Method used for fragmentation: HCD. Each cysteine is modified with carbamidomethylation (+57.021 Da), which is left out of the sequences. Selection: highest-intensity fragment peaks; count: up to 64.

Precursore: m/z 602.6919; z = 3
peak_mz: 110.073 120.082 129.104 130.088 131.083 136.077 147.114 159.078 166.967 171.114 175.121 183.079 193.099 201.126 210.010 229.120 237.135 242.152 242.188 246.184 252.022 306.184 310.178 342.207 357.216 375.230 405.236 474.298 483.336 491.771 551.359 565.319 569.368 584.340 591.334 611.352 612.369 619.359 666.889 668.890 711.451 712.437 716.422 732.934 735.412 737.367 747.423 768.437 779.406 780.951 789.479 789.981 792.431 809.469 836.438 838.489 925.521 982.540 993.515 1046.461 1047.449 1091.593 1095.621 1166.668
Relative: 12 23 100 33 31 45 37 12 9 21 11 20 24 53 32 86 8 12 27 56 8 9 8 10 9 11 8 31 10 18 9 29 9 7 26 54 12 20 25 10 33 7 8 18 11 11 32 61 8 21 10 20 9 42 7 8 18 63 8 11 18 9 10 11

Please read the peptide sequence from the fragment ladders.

The neutral mass calculated from the precursor m/z 602.6919 and charge 3+ is 1805.054 Da.

With water plus a proton (19.018) as the starting point, the y ladder from the C-terminus reads:
y1 147.114: +128.096 = K
y2 246.184: +99.070 = V
y3 375.230: +129.046 = E
y4 474.298: +99.068 = V
y5 611.352: +137.054 = H
y7 838.489: +227.137 = a gap that may be A + R, or L/I + N, or Q + V (this step gives no order)
y8 925.521: +87.032 = S
y9 982.540: +57.019 = G
y10 1095.621: +113.081 = L/I
y11 1166.668: +71.047 = A
Last y ion to whole peptide (MH+): 639.39 = a gap that this step does not resolve

Beginning at a proton (1.007), read the b ions from the N-terminus:
b2 229.120: +228.113 = a gap that may be D + L/I, or E + V, or M + P (this step gives no order)
b3 342.207: +113.087 = L/I
b5 569.368: +227.161 = a gap that may be K + V (this step gives no order)
b7 711.451: +142.083 = possibly A + A

Between the cleavages of b 569.368 and y 1166.668, by the precursor mass: 71.03 = A

Sequence with mass gaps: <228.113>L<227.161>AALGS<227.137>HVEVK. Mass does not tell L from I, so L stands for either.

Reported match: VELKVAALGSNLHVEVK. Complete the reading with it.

228.113 Da is VE, whose residues add up to 228.111.
227.161 Da is KV, whose residues add up to 227.163.
227.137 Da is NL, whose residues add up to 227.127.
Total: 1805.041 Da calculated, 1805.054 Da from the precursor.

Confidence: 99%
Peak assignments:
H immonium	110.073
y1-H2O	129.104
y1-NH3	130.088
y1	147.114
int. VA	171.114
a2	201.126
b2	229.120
int. HV	237.135
int. VAA	242.152
int. LK	242.188
y2	246.184
y5(2+)	306.184
b3	342.207
y3-H2O	357.216
y3	375.230
y4	474.298
y9(2+)	491.771
b5-H2O	551.359
b5	569.368
y5	611.352
y12(2+)	619.359
b13(2+)	666.889
y13(2+)	668.890
b7	711.451
b14(2+)	716.422
y14(2+)	732.934
b15(2+)	780.951
y15(2+)	789.479
y7	838.489
y8	925.521
y9	982.540
y10	1095.621
y11	1166.668